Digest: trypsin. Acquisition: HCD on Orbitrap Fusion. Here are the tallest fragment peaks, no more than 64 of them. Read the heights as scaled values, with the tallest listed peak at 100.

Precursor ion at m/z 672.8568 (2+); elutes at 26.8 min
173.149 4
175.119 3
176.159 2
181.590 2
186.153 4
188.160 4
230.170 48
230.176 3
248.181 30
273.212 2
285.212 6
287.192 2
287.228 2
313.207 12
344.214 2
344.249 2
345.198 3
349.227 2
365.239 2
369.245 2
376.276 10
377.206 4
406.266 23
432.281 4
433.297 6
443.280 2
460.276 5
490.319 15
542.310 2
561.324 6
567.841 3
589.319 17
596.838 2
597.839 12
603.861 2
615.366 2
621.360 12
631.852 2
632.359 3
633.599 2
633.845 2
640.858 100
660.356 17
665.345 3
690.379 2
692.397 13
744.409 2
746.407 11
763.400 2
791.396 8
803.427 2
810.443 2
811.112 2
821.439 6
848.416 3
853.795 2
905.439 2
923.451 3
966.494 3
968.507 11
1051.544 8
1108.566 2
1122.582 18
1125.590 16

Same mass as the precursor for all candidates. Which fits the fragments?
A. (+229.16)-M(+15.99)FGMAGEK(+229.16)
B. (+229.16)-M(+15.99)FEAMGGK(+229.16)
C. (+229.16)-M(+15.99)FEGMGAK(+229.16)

B.

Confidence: 0.99
Peak annotations: 230.170 is tag ion; 376.276 is y1; 377.206 is b1; 433.297 is y2; 460.276 is b2-CH4SO; 490.319 is y3; 589.319 is b3-CH4SO; 621.360 is y4; 640.858 is parent-CH4SO^2; 660.356 is b4-CH4SO; 692.397 is y5; 791.396 is b5-CH4SO; 803.427 is y6-H2O; 821.439 is y6; 848.416 is b6-CH4SO; 905.439 is b7-CH4SO; 968.507 is y7